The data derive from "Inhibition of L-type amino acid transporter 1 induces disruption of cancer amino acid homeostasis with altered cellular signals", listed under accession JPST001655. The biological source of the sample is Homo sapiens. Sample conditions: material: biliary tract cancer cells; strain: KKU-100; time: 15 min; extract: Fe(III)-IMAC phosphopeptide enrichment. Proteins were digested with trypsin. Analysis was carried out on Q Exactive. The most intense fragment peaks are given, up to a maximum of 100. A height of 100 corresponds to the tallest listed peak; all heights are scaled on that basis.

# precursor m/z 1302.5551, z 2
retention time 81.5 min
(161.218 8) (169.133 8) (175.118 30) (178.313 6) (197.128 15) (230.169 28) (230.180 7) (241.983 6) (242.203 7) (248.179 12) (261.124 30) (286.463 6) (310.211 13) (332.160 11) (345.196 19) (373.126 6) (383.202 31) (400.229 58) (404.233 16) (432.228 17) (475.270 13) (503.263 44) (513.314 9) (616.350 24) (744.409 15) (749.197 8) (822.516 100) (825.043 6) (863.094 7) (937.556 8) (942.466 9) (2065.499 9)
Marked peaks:
| m/z | ion |
|---|---|
| 169.133 | internal PV-CO |
| 175.118 | y_1+ |
| 197.128 | internal PV |
| 230.169 | tag ion |
| 310.211 | internal PVL |
| 345.196 | b_1+ |
| 383.202 | y_4-NH3+ |
| 400.229 | y_4+ |
| 404.233 | a_2+ |
| 432.228 | b_2+ |
| 475.270 | a_3+ |
| 503.263 | b_3+ |
| 513.314 | y_5+ |
| 616.350 | b_4+ |
| 744.409 | b_5+ |
| 822.516 | y_8+ |
| 937.556 | y_9+ |
| 942.466 | b_7-H3PO4+ |
Likeliest peptide: (+229.16)-DSALQDT(+79.97)DDS(+79.97)DDDPVLIPGAR
Confidence in the match: confident
Elemental formula: C98[13C]4H165N26[15N]O48P2; Precursor error: +2.9 ppm; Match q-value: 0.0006; Protein match: DDB1- and CUL4-associated factor 6 (DCAF6, Q58WW2); Organism: Homo sapiens